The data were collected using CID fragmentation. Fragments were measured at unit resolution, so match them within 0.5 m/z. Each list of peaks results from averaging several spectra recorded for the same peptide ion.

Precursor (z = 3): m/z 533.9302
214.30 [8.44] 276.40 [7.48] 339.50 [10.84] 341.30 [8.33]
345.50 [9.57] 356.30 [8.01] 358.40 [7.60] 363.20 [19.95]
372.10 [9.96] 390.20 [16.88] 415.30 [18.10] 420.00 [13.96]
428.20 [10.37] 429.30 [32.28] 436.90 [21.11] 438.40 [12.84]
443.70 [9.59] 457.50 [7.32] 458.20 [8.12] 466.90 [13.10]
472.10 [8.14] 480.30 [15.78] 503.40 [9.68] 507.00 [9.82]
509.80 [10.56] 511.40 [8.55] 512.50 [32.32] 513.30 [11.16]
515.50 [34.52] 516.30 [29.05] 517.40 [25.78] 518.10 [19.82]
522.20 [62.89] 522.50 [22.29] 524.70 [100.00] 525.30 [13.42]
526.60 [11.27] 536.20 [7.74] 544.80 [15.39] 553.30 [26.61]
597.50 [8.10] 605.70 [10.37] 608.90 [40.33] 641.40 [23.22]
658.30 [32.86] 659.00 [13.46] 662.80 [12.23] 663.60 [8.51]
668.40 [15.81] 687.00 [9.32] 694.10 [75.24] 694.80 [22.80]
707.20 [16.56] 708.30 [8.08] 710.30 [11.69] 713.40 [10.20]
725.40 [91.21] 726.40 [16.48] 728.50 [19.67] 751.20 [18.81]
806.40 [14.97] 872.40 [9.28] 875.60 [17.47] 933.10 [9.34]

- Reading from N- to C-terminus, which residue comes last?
  R, that is, arginine.

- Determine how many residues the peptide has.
  Number of residues: 14.

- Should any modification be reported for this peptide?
  No, none.

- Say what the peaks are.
  276.40	y2 +TR
390.20	y3 +N
553.30	y4 +Y
668.40	y5 +D
725.40	y6 +G
872.40	y7 +F
436.90	y7^2+
480.30	y8^2+ +S
544.80	y9^2+ +E
687.00	y12^2+ +NAV
512.50	b5
641.40	b6 +E
728.50	b7 +S
875.60	b8 +F
438.40	b8^2+
466.90	b9^2+ +G
524.70	b10^2+ +D
662.80	b12^2+ +YN
713.40	b13^2+ +T
429.30	b8-H2O^2+
515.50	b10-H2O^2+
726.40	y6 isotope

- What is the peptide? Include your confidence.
  * KVNAVESFGDYNTR | high

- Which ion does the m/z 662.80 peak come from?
  It is b12^2+ at m/z 662.80: the first 12 residues (KVNAVESFGDYN), charge 2+.